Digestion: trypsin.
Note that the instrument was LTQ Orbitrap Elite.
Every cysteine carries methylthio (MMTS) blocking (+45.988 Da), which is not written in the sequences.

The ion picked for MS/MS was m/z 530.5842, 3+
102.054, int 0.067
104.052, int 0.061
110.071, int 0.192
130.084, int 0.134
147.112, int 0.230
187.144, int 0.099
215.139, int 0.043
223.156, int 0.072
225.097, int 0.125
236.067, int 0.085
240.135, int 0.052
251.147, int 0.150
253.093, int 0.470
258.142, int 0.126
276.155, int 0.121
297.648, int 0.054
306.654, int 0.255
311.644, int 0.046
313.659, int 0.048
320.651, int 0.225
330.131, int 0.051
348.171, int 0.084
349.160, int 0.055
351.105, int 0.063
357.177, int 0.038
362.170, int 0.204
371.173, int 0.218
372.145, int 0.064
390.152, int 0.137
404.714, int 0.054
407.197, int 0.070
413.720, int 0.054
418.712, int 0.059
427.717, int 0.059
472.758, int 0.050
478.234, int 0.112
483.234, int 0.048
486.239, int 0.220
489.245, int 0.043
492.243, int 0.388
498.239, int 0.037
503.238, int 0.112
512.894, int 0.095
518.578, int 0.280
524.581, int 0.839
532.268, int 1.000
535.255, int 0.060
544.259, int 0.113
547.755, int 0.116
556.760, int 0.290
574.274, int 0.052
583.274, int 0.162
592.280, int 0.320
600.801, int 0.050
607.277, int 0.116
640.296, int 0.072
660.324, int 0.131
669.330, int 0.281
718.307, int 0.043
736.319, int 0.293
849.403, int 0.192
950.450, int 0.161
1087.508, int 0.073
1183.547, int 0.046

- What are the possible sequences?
  DHHLHTLEEAMEK - 99%

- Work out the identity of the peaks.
  y1 +K 147.112; y2 +E 276.155; y3 +M 407.197; y4 +A 478.234; y5 +E 607.277; y6 +E 736.319; y7 +L 849.403; y8 +T 950.450; y9 +H 1087.508; y9++ 544.259; y10++ +L 600.801; y11++ +H 669.330; b2 +DH 253.093; b3 +H 390.152; b4 +L 503.238; b5 +H 640.296; b5++ 320.651; b6++ +T 371.173; b7++ +L 427.717; b8++ +E 492.243; b9++ +E 556.760; b10 +A 1183.547; b10++ 592.280; y1-NH3 130.084; y2-H2O 258.142; y6-H2O 718.307; y9-H2O++ 535.255; y11-H2O++ 660.324; b3-H2O 372.145; b5-H2O++ 311.644; b6-H2O++ 362.170; b7-H2O++ 418.712; b8-H2O++ 483.234; b9-H2O++ 547.755; b10-H2O++ 583.274; a2 225.097; precursor-H2O+++ 524.581; int TL-CO 187.144; int TL 215.139; int EEA 330.131; immonium E 102.054; immonium M 104.052; immonium H 110.071

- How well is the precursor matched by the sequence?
  Theoretical m/z 530.5841; mass error +0.2 ppm.